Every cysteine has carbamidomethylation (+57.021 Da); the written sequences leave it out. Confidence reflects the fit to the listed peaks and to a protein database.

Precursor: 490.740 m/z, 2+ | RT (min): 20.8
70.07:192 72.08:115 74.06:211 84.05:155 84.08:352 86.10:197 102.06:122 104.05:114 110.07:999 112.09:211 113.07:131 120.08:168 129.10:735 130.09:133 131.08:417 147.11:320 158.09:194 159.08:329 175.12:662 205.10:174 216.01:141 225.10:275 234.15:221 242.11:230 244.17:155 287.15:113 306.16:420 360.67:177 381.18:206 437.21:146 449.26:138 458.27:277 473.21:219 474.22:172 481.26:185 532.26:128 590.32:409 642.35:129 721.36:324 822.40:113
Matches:
1. ASTMVQESK (confidence 0.99)
Modified residues: none
Molecular formula: C39H69N11O16S
Intensity explained: 45%
Bond coverage: 5 of 8
Taxon: Ectocarpus siliculosus
Measured neutral mass: 979.465 Da
Order not shown by the fragments: A1-S2, V5-E7
Ion assignments: 147.11 y1; 234.15 y2; 590.32 y5; 721.36 y6; 822.40 y7; 159.08 b2; 129.10 y1-H2O; 130.09 y1-NH3; 474.22 y4-NH3; 287.15 y5-NH3(2+); 242.11 b3-H2O; 131.08 a2; 72.08 imm. V; 74.06 imm. T; 84.05 imm. E-H2O; 84.08 imm. K-NH3; 102.06 imm. E; 104.05 imm. M

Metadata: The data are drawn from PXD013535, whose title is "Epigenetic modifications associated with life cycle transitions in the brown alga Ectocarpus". In terms of species, the sample is from Ectocarpus siliculosus. Experimental condition: strain: Ec32; material: histones from isolated nuclei; extract: acid-extracted histones, SDS-PAGE gel band, protease digest. Digestion: trypsin. Data were collected with HCD fragmentation on Q Exactive HF-X.